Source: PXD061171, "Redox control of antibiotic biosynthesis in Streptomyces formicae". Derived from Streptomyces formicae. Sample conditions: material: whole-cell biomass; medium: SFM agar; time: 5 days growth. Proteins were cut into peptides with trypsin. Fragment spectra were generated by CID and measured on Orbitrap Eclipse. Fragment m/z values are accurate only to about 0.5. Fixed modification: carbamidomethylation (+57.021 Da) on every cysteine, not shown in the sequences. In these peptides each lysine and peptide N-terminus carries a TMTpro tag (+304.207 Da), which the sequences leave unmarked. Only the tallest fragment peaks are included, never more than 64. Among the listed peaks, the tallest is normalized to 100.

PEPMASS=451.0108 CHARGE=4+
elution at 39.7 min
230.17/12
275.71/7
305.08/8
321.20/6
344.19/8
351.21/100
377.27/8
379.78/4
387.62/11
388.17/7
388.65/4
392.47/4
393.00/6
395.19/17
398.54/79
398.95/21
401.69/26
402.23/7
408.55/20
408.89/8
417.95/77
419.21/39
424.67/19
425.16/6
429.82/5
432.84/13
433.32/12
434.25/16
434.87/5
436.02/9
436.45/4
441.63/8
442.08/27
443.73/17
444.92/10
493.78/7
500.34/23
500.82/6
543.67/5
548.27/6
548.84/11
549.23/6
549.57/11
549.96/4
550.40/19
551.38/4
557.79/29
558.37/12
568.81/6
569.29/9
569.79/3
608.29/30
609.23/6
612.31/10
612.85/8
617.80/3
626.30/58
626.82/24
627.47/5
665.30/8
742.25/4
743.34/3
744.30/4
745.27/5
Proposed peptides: {"STDGHIAQHVK": "99%"}
Mods: only the fixed ones
Cleavages seen: 7 of 10
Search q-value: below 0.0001
Protein match: N-acetylmuramoyl-L-alanine amidase (KY5_7686c, A0A291QMJ0)
Protein positions: 334-344
Taxon: Streptomyces formicae
Residues whose order the peaks leave open: S1-D3, V10-K11
Identified fragments: y3^2 at 344.19 | y8^3 at 398.54 | b5^2 at 401.69 | y4^2 at 408.55 | b9^3 at 417.95 | y1-H2O at 433.32 | y1-NH3 at 434.25 | y5^2 at 443.73 | b7^2 at 493.78 | y6^2 at 500.34 | b8-H2O^2 at 548.84 | y2 at 550.40 | y2+i at 551.38 | b8^2 at 557.79 | y7^2 at 569.29 | b3 at 608.29 | b3+i at 609.23 | b9^2 at 626.30 | b4 at 665.30